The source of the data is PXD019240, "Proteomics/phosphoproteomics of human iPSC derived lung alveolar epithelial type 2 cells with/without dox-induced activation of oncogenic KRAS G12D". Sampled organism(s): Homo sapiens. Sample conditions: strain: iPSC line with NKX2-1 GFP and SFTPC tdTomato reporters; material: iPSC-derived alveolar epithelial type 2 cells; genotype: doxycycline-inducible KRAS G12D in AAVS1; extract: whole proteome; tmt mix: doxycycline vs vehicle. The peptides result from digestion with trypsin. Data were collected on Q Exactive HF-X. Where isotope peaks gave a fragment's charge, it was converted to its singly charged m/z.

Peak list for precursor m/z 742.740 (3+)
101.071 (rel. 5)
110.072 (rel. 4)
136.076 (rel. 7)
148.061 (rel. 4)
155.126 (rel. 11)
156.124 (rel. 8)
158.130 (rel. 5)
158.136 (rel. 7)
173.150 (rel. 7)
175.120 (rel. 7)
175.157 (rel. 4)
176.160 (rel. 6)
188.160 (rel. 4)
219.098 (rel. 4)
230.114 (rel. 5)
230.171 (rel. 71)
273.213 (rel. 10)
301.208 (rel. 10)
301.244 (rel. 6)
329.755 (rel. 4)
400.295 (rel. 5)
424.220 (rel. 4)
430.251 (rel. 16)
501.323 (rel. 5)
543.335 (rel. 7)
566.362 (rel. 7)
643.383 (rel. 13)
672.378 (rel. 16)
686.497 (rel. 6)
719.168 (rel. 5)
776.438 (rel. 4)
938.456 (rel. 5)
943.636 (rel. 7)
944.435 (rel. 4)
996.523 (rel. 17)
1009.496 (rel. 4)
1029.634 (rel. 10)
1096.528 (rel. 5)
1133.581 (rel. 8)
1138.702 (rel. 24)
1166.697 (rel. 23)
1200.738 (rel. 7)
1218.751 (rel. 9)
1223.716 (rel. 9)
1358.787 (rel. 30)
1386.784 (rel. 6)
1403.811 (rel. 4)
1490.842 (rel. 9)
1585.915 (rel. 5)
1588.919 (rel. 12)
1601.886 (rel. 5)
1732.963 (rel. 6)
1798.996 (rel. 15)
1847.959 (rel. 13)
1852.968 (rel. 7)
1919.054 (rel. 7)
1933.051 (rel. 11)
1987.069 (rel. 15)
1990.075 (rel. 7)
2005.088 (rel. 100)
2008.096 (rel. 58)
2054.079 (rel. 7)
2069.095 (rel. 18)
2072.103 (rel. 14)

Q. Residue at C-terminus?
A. Serine (S)

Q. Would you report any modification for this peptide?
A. Yes. On the peptide: a TMT 6/10/11-plex tag on the N-terminus, a TMT 6/10/11-plex tag on K5, a TMT 6/10/11-plex tag on K9 and oxidation on M10.

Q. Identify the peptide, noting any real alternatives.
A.
- (+229.16)-AELEK(+229.16)HGYK(+229.16)M(+15.99)ETS: near certain, 99%

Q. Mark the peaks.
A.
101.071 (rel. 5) [none]
110.072 (rel. 4) [immonium H]
136.076 (rel. 7) [immonium Y]
148.061 (rel. 4) [none]
155.126 (rel. 11) [none]
156.124 (rel. 8) [none]
158.130 (rel. 5) [none]
158.136 (rel. 7) [none]
173.150 (rel. 7) [none]
175.120 (rel. 7) [none]
175.157 (rel. 4) [none]
176.160 (rel. 6) [none]
188.160 (rel. 4) [none]
219.098 (rel. 4) [none]
230.114 (rel. 5) [none]
230.171 (rel. 71) [tag ion]
273.213 (rel. 10) [a(1)+]
301.208 (rel. 10) [b(1)+]
301.244 (rel. 6) [none]
329.755 (rel. 4) [none]
400.295 (rel. 5) [none]
424.220 (rel. 4) [none]
430.251 (rel. 16) [b(2)+]
501.323 (rel. 5) [none]
543.335 (rel. 7) [b(3)+]
566.362 (rel. 7) [none]
643.383 (rel. 13) [none]
672.378 (rel. 16) [b(4)+]
686.497 (rel. 6) [none]
719.168 (rel. 5) [none]
776.438 (rel. 4) [y(5)-CH4SO+]
938.456 (rel. 5) [none]
943.636 (rel. 7) [none]
944.435 (rel. 4) [none]
996.523 (rel. 17) [y(7)-CH4SO+]
1009.496 (rel. 4) [none]
1029.634 (rel. 10) [b(5)+]
1096.528 (rel. 5) [none]
1133.581 (rel. 8) [y(8)-CH4SO+]
1138.702 (rel. 24) [a(6)+]
1166.697 (rel. 23) [b(6)+]
1200.738 (rel. 7) [none]
1218.751 (rel. 9) [none]
1223.716 (rel. 9) [b(7)+]
1358.787 (rel. 30) [a(8)+]
1386.784 (rel. 6) [b(8)+]
1403.811 (rel. 4) [none]
1490.842 (rel. 9) [y(9)-CH4SO+]
1585.915 (rel. 5) [none]
1588.919 (rel. 12) [none]
1601.886 (rel. 5) [none]
1732.963 (rel. 6) [y(11)-CH4SO+]
1798.996 (rel. 15) [none]
1847.959 (rel. 13) [none]
1852.968 (rel. 7) [none]
1919.054 (rel. 7) [none]
1933.051 (rel. 11) [none]
1987.069 (rel. 15) [none]
1990.075 (rel. 7) [none]
2005.088 (rel. 100) [none]
2008.096 (rel. 58) [none]
2054.079 (rel. 7) [none]
2069.095 (rel. 18) [none]
2072.103 (rel. 14) [none]

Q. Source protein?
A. 26S proteasome complex subunit SEM1 (SEM1, P60896), residues 58 to 70.

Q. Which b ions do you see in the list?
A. b1, b2, b3, b4, b5, b6, b7 and b8.

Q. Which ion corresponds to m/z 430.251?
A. m/z 430.251, ion b(2)+, the first 2 residues (AE), charge 1+.